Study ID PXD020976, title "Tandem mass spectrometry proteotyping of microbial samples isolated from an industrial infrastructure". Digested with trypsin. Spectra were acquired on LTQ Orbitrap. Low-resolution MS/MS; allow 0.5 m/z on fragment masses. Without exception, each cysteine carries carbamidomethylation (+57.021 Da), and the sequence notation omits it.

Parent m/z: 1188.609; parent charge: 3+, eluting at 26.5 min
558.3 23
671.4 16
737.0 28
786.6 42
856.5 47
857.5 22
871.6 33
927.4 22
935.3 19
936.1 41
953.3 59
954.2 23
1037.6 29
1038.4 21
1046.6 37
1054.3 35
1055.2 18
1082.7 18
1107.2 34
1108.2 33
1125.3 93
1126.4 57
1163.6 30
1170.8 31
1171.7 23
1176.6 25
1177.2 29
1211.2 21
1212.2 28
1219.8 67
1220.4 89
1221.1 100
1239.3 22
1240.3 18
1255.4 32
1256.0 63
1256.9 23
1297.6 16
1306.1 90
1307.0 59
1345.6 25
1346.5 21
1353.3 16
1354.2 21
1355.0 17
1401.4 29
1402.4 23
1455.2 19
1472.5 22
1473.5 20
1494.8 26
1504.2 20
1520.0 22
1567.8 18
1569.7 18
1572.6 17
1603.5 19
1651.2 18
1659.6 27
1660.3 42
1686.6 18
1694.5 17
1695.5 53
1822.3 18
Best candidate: AQNIVENALTANNNNIQGIVASNDGTAGGAIQALAR - fairly high, 90%
PTMs: none | Theoretical neutral mass: 3562.8088 Da | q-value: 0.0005 | Source protein: D-xylose-binding periplasmic protein (xylF, A0A1C0XEN6) | Location: 200-235 | Measured neutral mass: 3562.805 Da | Order not shown by the fragments: A1-I4, N7-L9, N13-I16, G18-V20, S22-T26, G28-Q32
Fragment ions: b11 or b22²⁺ at 1125.3 | y27²⁺ at 1306.1 | y25²⁺ at 1220.4 | y26²⁺ at 1256.0 | b9 at 953.3 | b35²⁺ at 1695.5 | y9 at 856.5 | b34²⁺ at 1660.3 | b20²⁺ at 1046.6 | b10 at 1054.3 | y19²⁺ at 871.6 | y24²⁺ at 1163.6 | b20-H2O²⁺ at 1037.6 | y15 at 1401.4 | y16²⁺ at 737.0 | b27-H2O²⁺ at 1345.6 | y15 isotope at 1402.4 | b9 isotope at 954.2 | y31²⁺ at 1520.0 | y16 at 1472.5 | b12 at 1239.3 | y9 isotope at 857.5 | y10 at 927.4 | y25-H2O²⁺ at 1211.2 | y16 isotope at 1473.5 | b33²⁺ at 1603.5 | y20²⁺ or b9-H2O at 935.3 | y30²⁺ at 1455.2 | y32²⁺ at 1569.7 | b32²⁺ at 1567.8 | b10 isotope at 1055.2 | b12 isotope at 1240.3 | b16 at 1694.5